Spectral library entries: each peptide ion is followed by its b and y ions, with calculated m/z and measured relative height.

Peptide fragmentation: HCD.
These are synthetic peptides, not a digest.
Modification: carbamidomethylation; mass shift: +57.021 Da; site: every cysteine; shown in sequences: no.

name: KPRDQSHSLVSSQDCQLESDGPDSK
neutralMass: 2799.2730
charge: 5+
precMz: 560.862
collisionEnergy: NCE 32
masses: [947.432,927.432,876.373,863.402,834.348,783.387,725.873,712.374,705.305,661.844,618.328,574.812,525.278,522.594,503.246,497.283,484.251,468.736,446.225,441.565,425.220,412.555,383.544,350.521,234.145,147.113]
heights: [376,136,116,133,935,705,413,94,999,312,405,997,810,363,900,91,153,468,315,103,136,90,122,89,377,151]
label: ["y9","b16++","y16++","b15++","y8","b14++","b13++","b6","y7","b12++","b11++","b10++","b9++","b14+++","y5","b4","b13+++","b8++","y4","b12+++","b7++","b11+++","b10+++","b9+++","y2","y1"]

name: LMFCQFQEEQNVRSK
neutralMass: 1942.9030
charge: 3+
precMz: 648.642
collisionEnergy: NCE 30
masses: [1392.687,1264.628,1117.560,989.501,915.917,860.458,850.396,776.862,731.416,696.847,632.818,603.357,559.283,552.231,495.254,489.314,430.733,392.200,390.246,366.212,245.132,234.145,147.113]
heights: [39,92,107,151,239,121,999,515,102,198,131,92,36,6,23,48,7,19,113,7,257,26,44]
label: ["y11","y10","y9","y8","y14++","y7","y13++","y12++","y6","y11++","y10++","y5","y9++","b4","y8++","y4","y7++","b3","y3","y6++","b2","y2","y1"]

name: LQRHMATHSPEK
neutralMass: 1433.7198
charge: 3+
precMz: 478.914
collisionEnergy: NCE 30
masses: [900.424,838.435,769.384,698.347,661.325,644.814,597.299,597.296,580.293,535.310,531.767,488.251,460.240,450.716,419.721,398.251,373.208,369.197,349.677,333.679,299.153,268.159,147.113]
heights: [62,219,282,321,332,999,568,568,116,617,592,355,613,121,124,182,580,366,261,240,108,122,540]
label: ["y8","b7","y7","y6","y11++","b11++","y5","y10++","b10++","b4","b9++","b8++","y4","y8++","b7++","b3","y3","b6++","y6++","b5++","y5++","b4++","y1"]